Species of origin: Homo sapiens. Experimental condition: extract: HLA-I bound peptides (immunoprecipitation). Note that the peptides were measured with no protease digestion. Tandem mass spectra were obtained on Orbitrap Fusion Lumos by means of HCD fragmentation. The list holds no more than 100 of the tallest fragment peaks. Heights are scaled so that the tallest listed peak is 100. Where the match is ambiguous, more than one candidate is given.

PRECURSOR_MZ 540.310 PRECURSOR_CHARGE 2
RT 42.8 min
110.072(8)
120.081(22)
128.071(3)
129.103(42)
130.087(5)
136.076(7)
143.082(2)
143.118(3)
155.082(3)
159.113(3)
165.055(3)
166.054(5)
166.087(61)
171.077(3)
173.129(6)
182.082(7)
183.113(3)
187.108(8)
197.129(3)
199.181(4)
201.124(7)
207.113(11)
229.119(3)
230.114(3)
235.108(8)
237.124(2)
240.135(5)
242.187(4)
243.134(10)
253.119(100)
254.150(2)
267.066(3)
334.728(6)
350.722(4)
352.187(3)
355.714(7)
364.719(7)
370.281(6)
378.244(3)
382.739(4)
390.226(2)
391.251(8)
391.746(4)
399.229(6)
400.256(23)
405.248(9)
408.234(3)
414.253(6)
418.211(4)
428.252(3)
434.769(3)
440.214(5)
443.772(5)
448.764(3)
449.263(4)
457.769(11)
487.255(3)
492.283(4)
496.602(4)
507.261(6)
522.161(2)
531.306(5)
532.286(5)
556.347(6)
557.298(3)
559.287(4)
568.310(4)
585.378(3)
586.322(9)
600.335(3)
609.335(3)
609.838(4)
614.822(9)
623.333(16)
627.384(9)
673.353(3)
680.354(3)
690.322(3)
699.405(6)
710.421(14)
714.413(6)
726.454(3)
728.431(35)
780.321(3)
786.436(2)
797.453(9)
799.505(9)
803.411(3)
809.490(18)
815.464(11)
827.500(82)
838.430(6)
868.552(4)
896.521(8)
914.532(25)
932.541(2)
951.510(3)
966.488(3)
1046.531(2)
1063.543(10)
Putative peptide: KLKGEATVSF, 0.99
Modifications: none | Molecular formula: C49H82N12O15 | Calculated monoisotopic mass: 1078.6023 Da | Bonds covered: 8 of 9 | From protein: RNA-binding protein FUS (FUS, P35637) | Location: 332-341 | Protein's organism: Homo sapiens | Measured neutral mass: 1078.605 Da
Interpreted peaks: y1 (166.087) | y2 (253.119) | y3 (352.187) | y8 (838.430) | y9 (951.510) | b2 (242.187) | b3 (370.281) | b5 (556.347) | b6 (627.384) | b7 (728.431) | b7^2+ (364.719) | b8 (827.500) | b8^2+ (414.253) | b9 (914.532) | b9^2+ (457.769) | y2-18 (235.108) | b7-18 (710.421) | b7-18^2+ (355.714) | b8-18 (809.490) | b8-18^2+ (405.248) | b9-18 (896.521) | b9-18^2+ (448.764) | a8 (799.505) | precursor-18^2+ (531.306) | int(VS-28) (159.113) | int(TV-28) (173.129) | int(TV-18) (183.113) | int(VS) (187.108) | int(TV) (201.124) | int(LKGE) (428.252) | F immonium (120.081)